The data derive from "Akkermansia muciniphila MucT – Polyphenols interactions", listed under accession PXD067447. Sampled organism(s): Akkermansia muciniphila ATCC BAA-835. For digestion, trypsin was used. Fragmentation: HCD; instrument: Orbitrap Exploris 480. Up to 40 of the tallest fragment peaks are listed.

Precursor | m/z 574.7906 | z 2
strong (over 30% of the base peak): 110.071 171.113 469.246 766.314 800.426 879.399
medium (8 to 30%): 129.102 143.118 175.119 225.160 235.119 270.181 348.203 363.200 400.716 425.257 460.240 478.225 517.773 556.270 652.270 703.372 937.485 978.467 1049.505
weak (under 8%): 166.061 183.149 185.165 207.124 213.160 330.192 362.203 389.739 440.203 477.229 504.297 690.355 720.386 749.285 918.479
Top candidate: VAVLNC[+71.0371]DSTR
Chance of being right: 0.90
Elemental formula: C46H81N15O17S
Calculated mass: 1147.5656 Da
Mass error: +0.9 ppm
Share of listed intensity explained: 43%
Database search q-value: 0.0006
Species: Akkermansia muciniphila
Order taken from the database: S8-T9
Fragment ions: 143.118 [a2], 171.113 [b2], 175.119 [y1], 185.165 [VL-CO internal], 213.160 [VL internal], 270.181 [b3], 363.200 [y3], 440.203 [y7 2+], 478.225 [y4], 652.270 [y5], 749.285 [y6-NH3], 766.314 [y6], 879.399 [y7], 978.467 [y8], 1049.505 [y9]